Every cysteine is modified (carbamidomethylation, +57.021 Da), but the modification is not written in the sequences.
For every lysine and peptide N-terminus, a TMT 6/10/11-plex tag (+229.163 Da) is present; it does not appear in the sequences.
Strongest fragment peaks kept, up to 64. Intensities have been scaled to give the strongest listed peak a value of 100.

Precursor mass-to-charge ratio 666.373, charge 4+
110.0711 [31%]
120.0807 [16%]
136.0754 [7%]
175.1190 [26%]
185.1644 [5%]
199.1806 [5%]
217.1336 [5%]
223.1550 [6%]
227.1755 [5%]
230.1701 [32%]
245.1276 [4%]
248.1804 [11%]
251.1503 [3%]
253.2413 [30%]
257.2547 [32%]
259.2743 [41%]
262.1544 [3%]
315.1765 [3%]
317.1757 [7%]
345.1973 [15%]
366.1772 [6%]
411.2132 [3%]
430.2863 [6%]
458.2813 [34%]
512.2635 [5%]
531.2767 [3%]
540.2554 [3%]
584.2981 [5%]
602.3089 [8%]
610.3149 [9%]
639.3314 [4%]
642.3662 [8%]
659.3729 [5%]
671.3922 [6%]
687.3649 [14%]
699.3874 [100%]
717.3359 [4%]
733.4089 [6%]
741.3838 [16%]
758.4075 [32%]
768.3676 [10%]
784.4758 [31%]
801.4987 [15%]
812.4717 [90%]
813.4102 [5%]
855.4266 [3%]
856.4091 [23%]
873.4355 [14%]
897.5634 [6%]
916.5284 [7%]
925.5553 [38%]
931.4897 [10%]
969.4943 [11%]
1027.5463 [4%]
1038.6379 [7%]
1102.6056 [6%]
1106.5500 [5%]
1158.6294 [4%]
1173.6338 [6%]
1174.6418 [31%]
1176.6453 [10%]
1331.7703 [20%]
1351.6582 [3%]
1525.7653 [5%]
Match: DLPSGLLLVTGPFHLN[Deamidated]GCPLRR
Confidence: very strong
Modifications: deamidation on N16
Formula: C117[13C]4H197N32[15N]O32S
Monoisotopic mass: 2661.4628 Da
Bonds covered: 11 of 21
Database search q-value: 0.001
Observed mass: 2661.463 Da
Residues the ladder does not order: P3-S4, T10-L15, G17-R21
Annotation:
110.0711 [31%] [immonium H]
120.0807 [16%] [immonium F]
136.0754 [7%] [unknown]
175.1190 [26%] [y1]
185.1644 [5%] [unknown]
199.1806 [5%] [internal LL-CO]
217.1336 [5%] [internal PF-CO]
223.1550 [6%] [internal HL-CO]
227.1755 [5%] [internal LL]
230.1701 [32%] [tag ion]
245.1276 [4%] [internal PF]
248.1804 [11%] [unknown]
251.1503 [3%] [internal HL]
253.2413 [30%] [unknown]
257.2547 [32%] [unknown]
259.2743 [41%] [unknown]
262.1544 [3%] [unknown]
315.1765 [3%] [unknown]
317.1757 [7%] [unknown]
345.1973 [15%] [b1]
366.1772 [6%] [internal HLN[Deamidated]]
411.2132 [3%] [unknown]
430.2863 [6%] [a2]
458.2813 [34%] [b2]
512.2635 [5%] [unknown]
531.2767 [3%] [unknown]
540.2554 [3%] [unknown]
584.2981 [5%] [unknown]
602.3089 [8%] [unknown]
610.3149 [9%] [unknown]
639.3314 [4%] [unknown]
642.3662 [8%] [b4]
659.3729 [5%] [unknown]
671.3922 [6%] [a5]
687.3649 [14%] [unknown]
699.3874 [100%] [b5]
717.3359 [4%] [unknown]
733.4089 [6%] [unknown]
741.3838 [16%] [y6-NH3]
758.4075 [32%] [y6]
768.3676 [10%] [unknown]
784.4758 [31%] [a6]
801.4987 [15%] [unknown]
812.4717 [90%] [b6]
813.4102 [5%] [unknown]
855.4266 [3%] [unknown]
856.4091 [23%] [y7-NH3]
873.4355 [14%] [y7]
897.5634 [6%] [a7]
916.5284 [7%] [unknown]
925.5553 [38%] [b7]
931.4897 [10%] [unknown]
969.4943 [11%] [y8-NH3]
1027.5463 [4%] [unknown]
1038.6379 [7%] [b8]
1102.6056 [6%] [unknown]
1106.5500 [5%] [y9-NH3]
1158.6294 [4%] [unknown]
1173.6338 [6%] [unknown]
1174.6418 [31%] [unknown]
1176.6453 [10%] [unknown]
1331.7703 [20%] [unknown]
1351.6582 [3%] [unknown]
1525.7653 [5%] [y13]

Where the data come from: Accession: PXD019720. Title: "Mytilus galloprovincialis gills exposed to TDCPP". The biological source of the sample is Mytilus galloprovincialis. Cleavage enzyme: trypsin. MS used: LTQ Orbitrap Elite.